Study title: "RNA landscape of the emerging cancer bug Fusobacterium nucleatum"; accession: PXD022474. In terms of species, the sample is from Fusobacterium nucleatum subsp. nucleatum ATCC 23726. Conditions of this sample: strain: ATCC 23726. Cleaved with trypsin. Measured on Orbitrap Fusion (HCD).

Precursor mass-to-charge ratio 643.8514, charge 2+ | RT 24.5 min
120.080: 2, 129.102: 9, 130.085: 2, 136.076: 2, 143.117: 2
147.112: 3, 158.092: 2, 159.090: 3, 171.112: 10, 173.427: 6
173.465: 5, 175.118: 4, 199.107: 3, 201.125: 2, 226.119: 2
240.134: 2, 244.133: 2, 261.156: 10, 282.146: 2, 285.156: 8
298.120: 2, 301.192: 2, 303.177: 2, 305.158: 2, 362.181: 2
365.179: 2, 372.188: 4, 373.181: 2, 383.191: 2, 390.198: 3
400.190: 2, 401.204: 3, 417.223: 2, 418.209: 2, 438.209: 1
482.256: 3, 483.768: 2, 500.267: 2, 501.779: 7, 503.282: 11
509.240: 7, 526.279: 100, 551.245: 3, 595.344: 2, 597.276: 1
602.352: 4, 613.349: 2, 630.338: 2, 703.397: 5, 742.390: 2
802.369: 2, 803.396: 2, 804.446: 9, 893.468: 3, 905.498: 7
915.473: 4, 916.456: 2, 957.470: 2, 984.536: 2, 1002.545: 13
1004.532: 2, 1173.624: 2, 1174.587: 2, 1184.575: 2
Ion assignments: {"y_1": 147.11, "y_2": 261.16, "y_3": 390.20, "y_4": 503.28, "y_5": 602.35, "y_6": 703.40, "y_7": 804.45, "y_8": 905.50, "y_9": 1002.55, "y_9²⁺": 501.78, "y_11": 1173.62, "b_2": 171.11, "b_3": 285.16, "y_1-H2O": 129.10, "y_1-NH3": 130.09, "y_2-NH3": 244.13, "y_3-H2O": 372.19, "y_9-H2O": 984.54, "b_4-NH3": 365.18, "a_2": 143.12, "int PTTT": 401.20}
Potential peptides:
1. LGNPTTTVLENK: firm, 99%
PTMs: none
Elemental formula: C55H95N15O20
Precursor error: +0.4 ppm
Source protein: L-methionine gamma-lyase (FN1419, Q8RDT4)
Location: 59-70
Protein's organism: Fusobacterium nucleatum
Order not shown by the fragments: none